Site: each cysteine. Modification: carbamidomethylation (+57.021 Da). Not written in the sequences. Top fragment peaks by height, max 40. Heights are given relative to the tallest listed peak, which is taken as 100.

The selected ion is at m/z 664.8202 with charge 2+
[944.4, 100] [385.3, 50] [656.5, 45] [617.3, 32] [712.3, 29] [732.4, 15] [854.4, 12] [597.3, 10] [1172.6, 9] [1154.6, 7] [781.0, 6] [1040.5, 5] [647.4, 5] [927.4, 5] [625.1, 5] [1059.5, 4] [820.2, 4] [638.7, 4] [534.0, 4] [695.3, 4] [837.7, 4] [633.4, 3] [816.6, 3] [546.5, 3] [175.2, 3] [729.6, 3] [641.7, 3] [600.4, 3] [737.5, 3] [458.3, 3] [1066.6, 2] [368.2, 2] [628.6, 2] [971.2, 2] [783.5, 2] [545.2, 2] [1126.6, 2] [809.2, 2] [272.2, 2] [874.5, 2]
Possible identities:
#1 RIDPDDAAWNR: 99%
Modified residues: none
Chemical formula: C56H85N19O19
Explained intensity: 71%
Bonds covered: 9 of 10
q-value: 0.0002
Explained peaks: 175.2: y1; 272.2: y2-NH3; 368.2: b3-NH3; 385.3: b3; 458.3: y3-NH3; 597.3: b5; 617.3: y5; 695.3: b6-NH3; 712.3: b6; 732.4: y6; 783.5: b7; 854.4: b8; 927.4: y8-NH3; 944.4: y8; 1040.5: b9; 1059.5: y9; 1126.6: a10; 1172.6: y10

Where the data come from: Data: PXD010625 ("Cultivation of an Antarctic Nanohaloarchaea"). Conditions of this sample: run type: fraction series; organism: Candidatus Nanohaloarchaeum antarcticus with Halorubrum lacusprofundi (enrichment co-culture); material: cells (whole cell protein extract); extract: SDS-PAGE gel slice, in-gel trypsin digest; fraction: gel slice below 52 kDa. Digestion of the proteins employed trypsin. Analysis was carried out on Orbitrap Fusion Lumos. Expect fragment mass errors of up to 0.5 m/z.